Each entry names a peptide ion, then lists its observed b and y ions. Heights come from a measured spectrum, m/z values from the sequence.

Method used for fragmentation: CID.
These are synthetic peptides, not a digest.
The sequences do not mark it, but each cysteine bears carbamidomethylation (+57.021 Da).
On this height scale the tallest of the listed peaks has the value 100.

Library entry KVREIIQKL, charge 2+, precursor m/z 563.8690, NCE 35
498.322:100 (b(8)(2+))
867.541:35 (b(7))
434.274:19 (b(7)(2+))
499.821:17 (y(8)(2+))
739.482:12 (b(6))
260.197:9 (y(2))
370.245:8 (b(6)(2+))
384.272:7 (b(3))
228.171:4 (b(2))
626.398:4 (b(5))
450.287:3 (y(7)(2+))
501.340:3 (y(4))
372.237:1 (y(6)(2+))
388.255:1 (y(3))
513.314:1 (b(4))
899.567:1 (y(7))

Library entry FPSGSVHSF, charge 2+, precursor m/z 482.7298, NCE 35
409.196:100 (y(8)(2+))
400.190:60 (b(8)(2+))
720.331:50 (y(7))
245.128:25 (b(2))
712.341:19 (b(7))
253.118:16 (y(2))
356.674:12 (b(7)(2+))
166.086:10 (y(1))
817.384:10 (y(8))
633.299:8 (y(6))
390.177:7 (y(3))
799.373:7 (b(8))
332.160:6 (b(3))
576.278:5 (y(5))
360.669:3 (y(7)(2+))
389.182:2 (b(4))
575.282:2 (b(6))
476.214:1 (b(5))

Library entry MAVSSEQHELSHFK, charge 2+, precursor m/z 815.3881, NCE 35
897.458:100 (y(7))
664.815:89 (y(11)(2+))
714.349:88 (y(12)(2+))
1112.504:68 (b(10))
742.335:60 (b(13)(2+))
668.801:54 (b(12)(2+))
733.319:54 (b(7))
999.420:48 (b(9))
1328.623:45 (y(11))
518.272:42 (y(4))
760.399:42 (y(6))
631.356:38 (y(5))
1241.591:35 (y(10))
749.868:34 (y(13)(2+))
1025.516:32 (y(8))
1199.536:29 (b(11))
1154.559:26 (y(9))
1336.595:26 (b(12))
870.377:23 (b(8))
621.299:20 (y(10)(2+))
431.240:17 (y(3))
294.181:14 (y(2))
302.153:11 (b(3))
605.260:8 (b(6))
1427.691:6 (y(12))
1483.663:6 (b(13))
500.214:5 (b(9)(2+))
577.783:5 (y(9)(2+))
389.185:3 (b(4))
449.233:3 (y(7)(2+))
513.262:3 (y(8)(2+))
556.756:3 (b(10)(2+))
600.272:3 (b(11)(2+))
476.217:2 (b(5))
1498.729:2 (y(13))

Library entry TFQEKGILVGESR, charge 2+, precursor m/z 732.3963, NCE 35
830.473:100 (y(8))
660.367:36 (y(6))
958.568:33 (y(9))
448.215:23 (y(4))
1087.611:22 (y(10))
547.283:20 (y(5))
262.151:16 (y(2))
917.509:16 (b(8))
608.338:13 (y(11)(2+))
1016.578:13 (b(9))
506.225:12 (b(4))
773.452:12 (y(7))
804.425:12 (b(7))
1202.642:9 (b(11))
1215.669:7 (y(11))
691.341:6 (b(6))
377.182:4 (b(3))
479.788:4 (y(9)(2+))
634.320:4 (b(5))
681.872:4 (y(12)(2+))
249.123:3 (b(2))
391.194:2 (y(3))
544.309:1 (y(10)(2+))
601.824:1 (b(11)(2+))
1073.599:1 (b(10))
1289.674:1 (b(12))

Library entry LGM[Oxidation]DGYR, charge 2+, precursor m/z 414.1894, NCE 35
329.137:100 (y(5)(2+))
714.288:97 (y(6))
510.231:82 (y(4))
657.266:67 (y(5))
395.204:45 (y(3))
433.175:21 (b(4))
171.113:19 (b(2))
357.647:14 (y(6)(2+))
318.148:12 (b(3))
338.182:8 (y(2))
175.119:7 (y(1))
653.260:3 (b(6))
490.197:2 (b(5))

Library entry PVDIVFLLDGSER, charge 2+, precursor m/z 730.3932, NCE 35
563.242:100 (y(5))
936.479:87 (y(8))
676.326:57 (y(6))
897.544:53 (b(8))
784.460:44 (b(7))
1035.547:38 (y(9))
789.410:36 (y(7))
524.308:32 (b(5))
671.376:30 (b(6))
425.239:29 (b(4))
312.155:23 (b(3))
448.215:16 (y(4))
1263.658:14 (y(11))
391.194:8 (y(3))
1012.571:7 (b(9))
1148.631:7 (y(10))
1069.593:6 (b(10))
304.162:2 (y(2))
681.867:2 (y(12)(2+))
1285.667:2 (b(12))
518.277:1 (y(9)(2+))
574.819:1 (y(10)(2+))
1156.625:1 (b(11))

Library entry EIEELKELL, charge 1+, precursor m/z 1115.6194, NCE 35
984.525:100 (b(8))
871.441:52 (b(7))
614.303:18 (b(5))
742.398:17 (b(6))
501.219:8 (b(4))
502.324:8 (y(4))
615.408:6 (y(5))
744.450:5 (y(6))
372.177:4 (b(3))
873.493:3 (y(7))
986.577:3 (y(8))

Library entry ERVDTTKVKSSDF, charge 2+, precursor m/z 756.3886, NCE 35
673.849:100 (b(12)(2+))
583.272:31 (y(5))
682.341:31 (y(6))
830.437:31 (b(7))
500.246:30 (b(4))
911.483:26 (y(8))
529.304:23 (b(9)(2+))
691.867:23 (y(12)(2+))
929.505:21 (b(8))
1012.531:21 (y(9))
1057.600:14 (b(9))
456.245:10 (y(8)(2+))
616.336:7 (b(11)(2+))
702.342:7 (b(6))
572.820:5 (b(10)(2+))
465.256:4 (b(8)(2+))
601.294:4 (b(5))
281.113:3 (y(2))
455.177:3 (y(4))
810.436:3 (y(7))
1226.626:3 (y(11))
286.151:2 (b(2))
385.219:2 (b(3))
506.769:2 (y(9)(2+))
368.145:1 (y(3))
1127.558:1 (y(10))

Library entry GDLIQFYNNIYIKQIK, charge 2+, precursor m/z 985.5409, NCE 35
899.517:100 (y(14)(2+))
1296.731:81 (y(10))
786.433:79 (y(12)(2+))
1443.799:70 (y(11))
1133.668:61 (y(9))
792.498:55 (y(6))
516.350:39 (y(4))
1571.858:32 (y(12))
629.434:31 (y(5))
1454.731:30 (b(12))
842.975:29 (y(13)(2+))
957.030:29 (y(15)(2+))
912.488:23 (b(15)(2+))
1019.625:19 (y(8))
1178.584:18 (b(10))
722.403:16 (y(11)(2+))
837.414:15 (b(7))
1823.969:15 (b(15))
674.351:14 (b(6))
855.946:14 (b(14)(2+))
905.582:13 (y(7))
1341.647:11 (b(11))
388.255:10 (y(3))
951.457:10 (b(8))
510.316:9 (y(8)(2+))
527.282:9 (b(5))
1582.826:9 (b(13))
1710.885:9 (b(14))
399.224:8 (b(4))
1065.500:5 (b(9))
286.140:4 (b(3))
567.338:4 (y(9)(2+))
648.869:2 (y(10)(2+))
1684.942:2 (y(13))